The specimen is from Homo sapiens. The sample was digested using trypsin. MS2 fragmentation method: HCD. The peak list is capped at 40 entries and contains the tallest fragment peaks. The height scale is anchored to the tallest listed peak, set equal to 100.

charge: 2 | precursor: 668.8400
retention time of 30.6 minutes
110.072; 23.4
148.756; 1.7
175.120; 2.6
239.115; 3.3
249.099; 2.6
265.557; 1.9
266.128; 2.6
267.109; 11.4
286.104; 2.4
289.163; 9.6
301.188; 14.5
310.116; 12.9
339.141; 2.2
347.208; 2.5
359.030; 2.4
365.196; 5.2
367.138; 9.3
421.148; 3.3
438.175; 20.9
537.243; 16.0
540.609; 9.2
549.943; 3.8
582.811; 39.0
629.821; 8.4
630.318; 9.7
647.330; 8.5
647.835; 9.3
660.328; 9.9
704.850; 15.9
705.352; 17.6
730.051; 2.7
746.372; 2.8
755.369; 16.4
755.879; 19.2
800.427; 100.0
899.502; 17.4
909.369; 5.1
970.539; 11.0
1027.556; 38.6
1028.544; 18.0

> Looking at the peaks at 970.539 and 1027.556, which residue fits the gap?
A residue mass of 57.021, that of glycine (G), matches the observed gap of 57.017.

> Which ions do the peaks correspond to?
y1 +R 175.120; y3 +AT 347.208; y7 800.427; y8 +V 899.502; y9 +A 970.539; y10 +G 1027.556; y11²⁺ +H 582.811; b2 +(+43.01)-EH 310.116; b3 +G 367.138; b4 +A 438.175; b5 +V 537.243; a3 339.141; prec-NH3²⁺ 660.328; internal HGA 266.128; internal HGAV 365.196; immonium H 110.072

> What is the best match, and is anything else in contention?
(+43.01)-EHGAVPLNEATR (good)